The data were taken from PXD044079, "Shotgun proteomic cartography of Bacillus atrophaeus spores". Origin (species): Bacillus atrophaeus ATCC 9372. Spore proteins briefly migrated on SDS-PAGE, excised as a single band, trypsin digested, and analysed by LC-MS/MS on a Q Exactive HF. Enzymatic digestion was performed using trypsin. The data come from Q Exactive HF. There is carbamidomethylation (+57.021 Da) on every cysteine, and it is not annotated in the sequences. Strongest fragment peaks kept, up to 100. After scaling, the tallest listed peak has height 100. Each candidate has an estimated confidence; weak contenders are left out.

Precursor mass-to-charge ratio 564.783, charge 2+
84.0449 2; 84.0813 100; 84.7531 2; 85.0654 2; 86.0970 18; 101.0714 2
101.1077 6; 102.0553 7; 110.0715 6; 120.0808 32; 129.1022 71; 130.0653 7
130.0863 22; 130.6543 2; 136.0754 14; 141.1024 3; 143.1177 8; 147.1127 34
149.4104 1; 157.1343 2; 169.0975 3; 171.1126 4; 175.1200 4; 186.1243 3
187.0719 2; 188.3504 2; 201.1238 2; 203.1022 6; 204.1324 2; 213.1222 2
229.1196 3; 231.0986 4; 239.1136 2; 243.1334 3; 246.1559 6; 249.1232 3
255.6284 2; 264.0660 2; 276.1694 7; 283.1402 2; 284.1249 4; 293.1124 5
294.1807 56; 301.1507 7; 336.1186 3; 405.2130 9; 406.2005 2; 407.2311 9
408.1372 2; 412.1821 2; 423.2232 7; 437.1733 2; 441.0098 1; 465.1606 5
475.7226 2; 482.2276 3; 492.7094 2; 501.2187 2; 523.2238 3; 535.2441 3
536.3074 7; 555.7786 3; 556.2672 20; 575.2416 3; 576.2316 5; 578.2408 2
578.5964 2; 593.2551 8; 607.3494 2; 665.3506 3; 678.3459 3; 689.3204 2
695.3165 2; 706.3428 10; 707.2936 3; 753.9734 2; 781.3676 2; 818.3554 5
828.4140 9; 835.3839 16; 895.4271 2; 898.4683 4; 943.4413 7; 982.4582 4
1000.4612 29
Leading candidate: KGDYEIEFK [0.99]
Modifications: none
Calculated monoisotopic mass: 1127.5499 Da
Bonds covered: 8 of 8
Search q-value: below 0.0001
Protein match: AppA (BATR1942_03325, A0ABM5LVI0)
Precursor neutral mass: 1127.551 Da
Order not shown by the fragments: none
Peak assignments: 147.1127 -> y1; 294.1807 -> y2; 423.2232 -> y3; 536.3074 -> y4; 665.3506 -> y5; 828.4140 -> y6; 943.4413 -> y7; 1000.4612 -> y8; 186.1243 -> b2; 301.1507 -> b3; 593.2551 -> b5; 706.3428 -> b6; 835.3839 -> b7; 982.4582 -> b8; 129.1022 -> y1-H2O; 130.0863 -> y1-NH3; 276.1694 -> y2-H2O; 405.2130 -> y3-H2O; 406.2005 -> y3-NH3; 169.0975 -> b2-NH3; 283.1402 -> b3-H2O; 284.1249 -> b3-NH3; 575.2416 -> b5-H2O; 576.2316 -> b5-NH3; 689.3204 -> b6-NH3; 818.3554 -> b7-NH3; 101.1077 -> a1; 678.3459 -> a6; 555.7786 -> parent-H2O²⁺; 556.2672 -> parent-NH3²⁺; 243.1334 -> int EI; 293.1124 -> int YE; 336.1186 -> int GDY; 408.1372 -> int DYE; 465.1606 -> int GDYE; 84.0449 -> imm E-H2O; 84.0813 -> imm K-NH3; 86.0970 -> imm L/I; 102.0553 -> imm E; 120.0808 -> imm F; 136.0754 -> imm Y